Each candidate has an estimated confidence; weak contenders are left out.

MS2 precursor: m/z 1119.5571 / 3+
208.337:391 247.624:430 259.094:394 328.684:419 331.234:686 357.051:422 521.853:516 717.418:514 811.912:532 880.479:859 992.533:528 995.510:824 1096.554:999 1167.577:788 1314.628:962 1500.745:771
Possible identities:
#1 GLTSASGVDVLTHALEAYASVM[Oxidation]ATDYTDGLALK	fairly confident
PTMs: oxidation on M22 | Calculated monoisotopic mass: 3355.6494 Da | Precursor error: +0.0 ppm | Bonds covered: 9 of 32 | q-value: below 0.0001 | Precursor neutral mass: 3355.649 Da
Fragment annotation:
ion	m/z
y3	331.234
y7	717.418
y8	880.479
y9	995.510
y10	1096.554
y11	1167.577
y12	1314.628
y14	1500.745
b17(2+)	811.912

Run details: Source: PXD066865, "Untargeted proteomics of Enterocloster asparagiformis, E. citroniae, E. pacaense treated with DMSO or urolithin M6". Recorded for this sample: material: cell lysate; treatment: vehicle (DMSO); time: 4 h. Peptides were produced with trypsin as the protease. Note that the instrument was Orbitrap Fusion.